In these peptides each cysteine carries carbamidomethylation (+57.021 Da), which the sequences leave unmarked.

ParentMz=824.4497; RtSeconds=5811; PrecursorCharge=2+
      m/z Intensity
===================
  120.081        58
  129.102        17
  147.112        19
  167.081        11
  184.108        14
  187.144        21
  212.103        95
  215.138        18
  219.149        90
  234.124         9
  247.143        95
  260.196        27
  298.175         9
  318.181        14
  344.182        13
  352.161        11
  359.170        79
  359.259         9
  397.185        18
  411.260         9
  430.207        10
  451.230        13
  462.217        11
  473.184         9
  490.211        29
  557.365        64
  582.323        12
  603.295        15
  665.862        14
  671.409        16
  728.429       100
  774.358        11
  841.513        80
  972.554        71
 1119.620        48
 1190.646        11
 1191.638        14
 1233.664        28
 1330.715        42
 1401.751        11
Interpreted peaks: 147.11 = y1 +K | 260.20 = y2 +L | 557.37 = y5 +PTV | 671.41 = y6 +N | 728.43 = y7 +G | 841.51 = y8 +I | 972.55 = y9 +M | 1119.62 = y10 +F | 1233.66 = y11 +N | 1330.72 = y12 +P | 665.86 = y12^2 | 1401.75 = y13 +A | 247.14 = b2 +VF | 318.18 = b3 +A | 129.10 = y1-H2O | 219.15 = a2 | 184.11 = internal PN-CO | 212.10 = internal PN | 298.18 = internal PTV | 359.17 = internal PNF | 411.26 = internal PTVL | 430.21 = internal FAPN | 490.21 = internal PNFM | 603.30 = internal PNFMI | 120.08 = F immonium
Interpretation: VFAPNFMIGNPTVLK
Probability: 99%
Next best: n/a
Mods: none
Calculated monoisotopic mass: 1646.8854 Da
Precursor mass error: -0.4 ppm
Bonds covered: 11 of 14
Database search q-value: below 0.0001
Protein: NAD-dependent succinate-semialdehyde dehydrogenase (IGS65_007430, A0AAX1K196)
Precursor neutral mass: 1646.885 Da
Residues the ladder does not order: V1-F2, P11-V13

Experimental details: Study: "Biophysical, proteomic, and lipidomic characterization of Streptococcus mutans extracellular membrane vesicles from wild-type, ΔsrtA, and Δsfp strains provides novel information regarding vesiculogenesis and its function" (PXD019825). The sample was sourced from Streptococcus mutans serotype C. Bligh and Dyer protein extraction, trypsin/Lys-C digestion, nanoLC on C18 with a 260 min gradient, Q Exactive HF Orbitrap, label-free, data-dependent acquisition. The sample: material: cytoplasmic membrane; medium: Terleckyj defined medium; genotype: wild type. The protease here was trypsin. Run on Q Exactive HF.